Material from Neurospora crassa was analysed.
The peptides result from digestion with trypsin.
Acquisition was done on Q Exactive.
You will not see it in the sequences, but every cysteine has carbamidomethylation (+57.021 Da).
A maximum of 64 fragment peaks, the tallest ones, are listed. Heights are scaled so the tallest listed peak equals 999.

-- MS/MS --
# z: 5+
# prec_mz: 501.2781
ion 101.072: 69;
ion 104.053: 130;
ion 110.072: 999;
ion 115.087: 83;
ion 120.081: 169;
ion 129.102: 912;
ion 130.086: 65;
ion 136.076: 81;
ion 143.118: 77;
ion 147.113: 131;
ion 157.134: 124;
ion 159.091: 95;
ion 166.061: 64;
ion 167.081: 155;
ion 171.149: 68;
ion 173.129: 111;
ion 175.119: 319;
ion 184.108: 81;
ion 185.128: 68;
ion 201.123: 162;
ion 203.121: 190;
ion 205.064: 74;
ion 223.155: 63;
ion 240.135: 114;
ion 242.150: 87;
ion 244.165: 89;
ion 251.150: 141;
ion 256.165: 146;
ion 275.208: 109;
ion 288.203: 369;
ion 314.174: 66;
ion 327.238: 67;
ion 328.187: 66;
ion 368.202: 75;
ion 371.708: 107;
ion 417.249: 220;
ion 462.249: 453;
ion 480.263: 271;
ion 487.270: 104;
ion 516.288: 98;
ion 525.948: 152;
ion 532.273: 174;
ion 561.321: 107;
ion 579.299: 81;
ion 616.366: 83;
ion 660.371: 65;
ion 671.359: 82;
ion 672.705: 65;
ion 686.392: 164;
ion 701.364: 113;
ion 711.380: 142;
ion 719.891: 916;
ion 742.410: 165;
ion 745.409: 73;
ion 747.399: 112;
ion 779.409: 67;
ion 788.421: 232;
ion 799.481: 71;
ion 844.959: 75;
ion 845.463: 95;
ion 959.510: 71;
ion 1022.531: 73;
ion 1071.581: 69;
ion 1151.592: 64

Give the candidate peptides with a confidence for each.
KQMVVDILHPNRPNISKDELR
Confidence: 99%

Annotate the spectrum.
101.072	immonium Q
104.053	immonium M
110.072	immonium H
120.081	b2-H2O++
173.129	internal IS-CO
175.119	y1+
201.123	internal IS
223.155	internal LH-CO
240.135	b2-NH3+
251.150	internal LH
288.203	y2+
328.187	internal VDI
368.202	internal PNR
417.249	y3+
462.249	internal LHPN
480.263	y12+++
487.270	b4+
525.948	y13+++
532.273	y4+
579.299	internal PNRPN
660.371	y5+
671.359	y11++
672.705	y17+++
701.364	b6+
711.380	y12-NH3++
719.891	y12++
747.399	y6+
779.409	y13-H2O++
788.421	y13++
844.959	y14++
845.463	y14++ 13C
1071.581	y9+